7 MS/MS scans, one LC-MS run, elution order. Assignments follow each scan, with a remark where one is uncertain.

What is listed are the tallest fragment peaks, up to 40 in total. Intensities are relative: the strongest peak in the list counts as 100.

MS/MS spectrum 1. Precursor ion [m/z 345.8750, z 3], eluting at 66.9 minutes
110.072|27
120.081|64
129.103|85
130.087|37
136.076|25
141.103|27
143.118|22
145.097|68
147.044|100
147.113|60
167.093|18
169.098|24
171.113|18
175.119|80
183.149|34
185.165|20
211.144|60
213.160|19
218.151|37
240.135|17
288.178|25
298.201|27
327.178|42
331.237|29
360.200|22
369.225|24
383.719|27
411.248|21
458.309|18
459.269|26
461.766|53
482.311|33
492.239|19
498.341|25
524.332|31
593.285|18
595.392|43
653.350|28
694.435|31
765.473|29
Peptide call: TAPAAVLHVR picked at isotope +1 [confident]
Monoisotopic mass: 1033.6033 Da | Observed mass: 1034.603 Da (M+1 peak)
Matched peaks:
- 175.119: y1
- 411.248: y3
- 524.332: y4
- 694.435: y6
- 765.473: y7
- 145.097: a2
- 240.135: internal-APA
- 110.072: H immonium

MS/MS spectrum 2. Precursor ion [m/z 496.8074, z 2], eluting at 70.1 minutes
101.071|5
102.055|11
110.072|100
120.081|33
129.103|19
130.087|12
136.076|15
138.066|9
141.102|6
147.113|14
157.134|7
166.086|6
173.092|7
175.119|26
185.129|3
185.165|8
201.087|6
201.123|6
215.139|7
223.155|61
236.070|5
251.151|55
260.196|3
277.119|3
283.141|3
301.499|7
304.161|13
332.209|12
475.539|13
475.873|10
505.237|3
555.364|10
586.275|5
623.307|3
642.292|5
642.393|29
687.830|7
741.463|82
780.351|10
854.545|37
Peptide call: HLVSPAVIR picked at isotope +1 [confident]
Monoisotopic mass: 990.5974 Da | Observed mass: 991.600 Da (M+1 peak)
Matched peaks:
- 175.119: y1
- 555.364: y5
- 642.393: y6
- 741.463: y7
- 854.545: y8
- 251.151: b2
- 332.209: b3-H2O
- 223.155: a2
- 110.072: H immonium

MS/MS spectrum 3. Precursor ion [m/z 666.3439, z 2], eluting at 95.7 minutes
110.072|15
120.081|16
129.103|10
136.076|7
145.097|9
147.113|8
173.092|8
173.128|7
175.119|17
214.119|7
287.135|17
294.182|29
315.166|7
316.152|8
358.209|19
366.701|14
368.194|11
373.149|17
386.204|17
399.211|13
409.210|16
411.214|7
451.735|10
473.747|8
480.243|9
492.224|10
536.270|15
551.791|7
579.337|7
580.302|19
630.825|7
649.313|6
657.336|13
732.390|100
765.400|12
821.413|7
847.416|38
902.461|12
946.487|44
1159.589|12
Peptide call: ATGGVVDPVHSHR [confident]
Monoisotopic mass: 1330.6742 Da | Observed mass: 1330.673 Da
Matched peaks:
- 175.119: y1
- 399.211: y3
- 536.270: y4
- 732.390: y6
- 366.701: y6(2+)
- 847.416: y7
- 946.487: y8
- 473.747: y8(2+)
- 551.791: y10(2+)
- 1159.589: y11
- 580.302: y11(2+)
- 630.825: y12(2+)
- 173.092: b2
- 287.135: b4
- 386.204: b5
- 368.194: b5-H2O
- 145.097: a2
- 358.209: a5
- 657.336: prec-H2O(2+)
- 214.119: internal-GGV
- 315.166: internal-TGGV
- 110.072: H immonium

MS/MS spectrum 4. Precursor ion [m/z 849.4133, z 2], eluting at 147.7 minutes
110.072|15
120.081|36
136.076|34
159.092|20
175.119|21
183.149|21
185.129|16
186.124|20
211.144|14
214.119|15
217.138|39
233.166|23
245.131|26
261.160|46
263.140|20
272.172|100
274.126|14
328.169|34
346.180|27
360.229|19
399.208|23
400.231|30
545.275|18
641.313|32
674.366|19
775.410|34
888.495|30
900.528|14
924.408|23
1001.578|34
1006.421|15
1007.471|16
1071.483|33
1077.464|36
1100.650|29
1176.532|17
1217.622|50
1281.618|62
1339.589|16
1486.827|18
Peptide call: MLTAPIFSM(ox)GSEELR [probable]
Monoisotopic mass: 1696.8164 Da | Observed mass: 1696.812 Da
Matched peaks:
- 175.119: y1
- 924.408: y8
- 1071.483: y9
- 1281.618: y11
- 641.313: y11(2+)
- 245.131: b2
- 346.180: b3
- 1217.622: y11-CH4SO
- 328.169: b3-H2O
- 399.208: b4-H2O
- 217.138: a2
- 120.081: F immonium

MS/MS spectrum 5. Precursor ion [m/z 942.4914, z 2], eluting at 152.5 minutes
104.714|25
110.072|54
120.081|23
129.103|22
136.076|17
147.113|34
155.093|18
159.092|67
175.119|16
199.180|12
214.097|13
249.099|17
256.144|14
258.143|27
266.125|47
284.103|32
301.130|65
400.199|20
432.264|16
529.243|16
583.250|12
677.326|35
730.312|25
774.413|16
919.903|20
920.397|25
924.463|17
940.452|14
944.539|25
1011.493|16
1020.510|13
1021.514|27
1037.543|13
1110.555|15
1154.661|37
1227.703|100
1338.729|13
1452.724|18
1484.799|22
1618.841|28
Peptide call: WNVEQPSVLNQSLELK [likely]
Observed mass: 1882.968 Da
Matched peaks:
- 147.113: y1
- 944.539: y8
- 1227.703: y11
- 1484.799: y13
- 301.130: b2
- 400.199: b3
- 529.243: b4
- 940.452: b8
- 129.103: y1-H2O
- 1338.729: y12-NH3
- 284.103: b2-NH3
- 159.092: W immonium

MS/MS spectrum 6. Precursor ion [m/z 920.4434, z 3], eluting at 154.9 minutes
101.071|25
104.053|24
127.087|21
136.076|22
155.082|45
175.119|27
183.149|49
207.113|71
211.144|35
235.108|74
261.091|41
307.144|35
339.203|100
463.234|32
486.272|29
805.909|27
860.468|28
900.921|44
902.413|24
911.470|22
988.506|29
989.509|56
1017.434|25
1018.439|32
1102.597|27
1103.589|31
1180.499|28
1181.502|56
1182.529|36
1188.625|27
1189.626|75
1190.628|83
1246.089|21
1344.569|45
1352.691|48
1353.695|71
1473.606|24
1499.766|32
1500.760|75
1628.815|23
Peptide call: GPIGAGTYQLPGGHLEFGESLAEC(cam)AAR picked at isotope +1 [possible]; alternatively AGLPGGRPVALLYRC(cam)C(cam)FC(cam)GEDHPR picked at isotope +1 [unlikely]
More than one peptide fits the precursor and some of the fragments.
Observed mass: 2758.308 Da (M+1 peak)
Matched peaks (top candidate):
- 175.119: y1
- 900.921: y17(2+)
- 1246.089: y24(2+)
- 155.082: b2
- 127.087: a2
- 101.071: Q immonium
- 136.076: Y immonium

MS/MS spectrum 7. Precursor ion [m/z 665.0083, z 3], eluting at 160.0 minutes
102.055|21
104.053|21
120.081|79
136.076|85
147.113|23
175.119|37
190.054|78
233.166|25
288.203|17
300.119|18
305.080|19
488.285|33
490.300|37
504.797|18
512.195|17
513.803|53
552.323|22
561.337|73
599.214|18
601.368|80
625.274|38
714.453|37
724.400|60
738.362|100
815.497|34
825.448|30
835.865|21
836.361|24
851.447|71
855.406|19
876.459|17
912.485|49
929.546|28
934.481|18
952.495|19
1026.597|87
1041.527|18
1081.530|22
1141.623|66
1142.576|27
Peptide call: C(pyrocam)RPDLLITESTYATTIR [likely]
Observed mass: 1992.003 Da
Matched peaks:
- 175.119: y1
- 288.203: y2
- 490.300: y4
- 561.337: y5
- 724.400: y6
- 825.448: y7
- 912.485: y8
- 1041.527: y9
- 1142.576: y10
- 512.195: b4
- 625.274: b5
- 738.362: b6
- 851.447: b7
- 952.495: b8
- 1081.530: b9
- 934.481: b8-H2O
- 102.055: E immonium
- 136.076: Y immonium

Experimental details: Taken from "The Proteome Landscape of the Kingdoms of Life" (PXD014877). A survey of the proteomes of about 100 taxonomically diverse organisms from all kingdoms of life (bacteria, archaea, protists, fungi, plants, animals), measured with one standardized workflow using a microstructured chromatography column. Eukaryotic digests were split into 8 high-pH reversed-phase fractions, while prokaryotes were measured as single runs. The data are used to compare proteome composition across species and to train peptide property prediction. Peptides were produced with trypsin as the protease. The peptide ions were fragmented by HCD; the mass spectrometer was Q Exactive.